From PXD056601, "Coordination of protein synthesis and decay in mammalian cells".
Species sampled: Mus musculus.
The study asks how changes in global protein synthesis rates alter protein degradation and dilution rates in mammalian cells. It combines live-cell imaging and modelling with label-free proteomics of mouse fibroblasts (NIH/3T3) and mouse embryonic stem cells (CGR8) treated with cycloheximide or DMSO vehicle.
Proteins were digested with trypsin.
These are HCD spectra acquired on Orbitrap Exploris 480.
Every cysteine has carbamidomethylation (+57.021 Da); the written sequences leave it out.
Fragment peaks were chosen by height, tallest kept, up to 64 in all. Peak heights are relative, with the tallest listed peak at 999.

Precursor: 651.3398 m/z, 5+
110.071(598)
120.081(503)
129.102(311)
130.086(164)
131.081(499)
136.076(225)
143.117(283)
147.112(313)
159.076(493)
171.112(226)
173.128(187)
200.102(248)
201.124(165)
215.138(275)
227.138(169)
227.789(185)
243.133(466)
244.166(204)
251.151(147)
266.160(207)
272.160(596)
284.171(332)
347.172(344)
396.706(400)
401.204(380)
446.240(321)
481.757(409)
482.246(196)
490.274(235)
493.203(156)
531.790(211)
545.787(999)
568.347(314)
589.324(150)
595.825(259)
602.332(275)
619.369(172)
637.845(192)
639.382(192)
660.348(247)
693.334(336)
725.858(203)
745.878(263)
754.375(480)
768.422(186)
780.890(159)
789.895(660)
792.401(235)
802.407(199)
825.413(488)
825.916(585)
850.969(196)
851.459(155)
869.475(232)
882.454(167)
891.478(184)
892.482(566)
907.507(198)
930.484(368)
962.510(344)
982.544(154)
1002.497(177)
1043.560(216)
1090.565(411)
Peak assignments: y(1) at 147.112, y(2) at 284.171, y(5) at 619.369, y(8) at 930.484, y(9) at 1043.560, y(10)++ at 595.825, y(11)++ at 660.348, y(12)++ at 725.858, y(13)++ at 754.375, y(14)++ at 789.895, y(15)++ at 825.413, b(2) at 159.076, b(3) at 272.160, b(4) at 401.204, b(14)++ at 745.878, y(1)-H2O at 129.102, y(1)-NH3 at 130.086, y(2)-H2O at 266.160, y(5)-NH3 at 602.332, y(14)-H2O++ at 780.890, a(2) at 131.081, a(3) at 244.166, internal-VA-CO at 143.117, internal-VA at 171.112, internal-LS-CO at 173.128, internal-AQ at 200.102, internal-LS at 201.124, internal-LE-CO at 215.138, internal-LE at 243.133, internal-PPDFVH at 693.334, imm. H at 110.071, imm. F at 120.081, y(15)++ isotope at 825.916
Leading candidate: SALEPPDFVHVVAQIAAGMEFLSSHHVVHK
How sure: very strong, 99%
Modified residues: none; Calculated monoisotopic mass: 3251.6550 Da; Intensity explained: 58%; Protein match: Tyrosine-protein kinase transmembrane receptor ROR2 (Ror2, Q9Z138); Residues: 585-614; Precursor neutral mass: 3251.663 Da; Stretches of unproven order: S1-A2, P5-Q14, S23-H25, H26-V28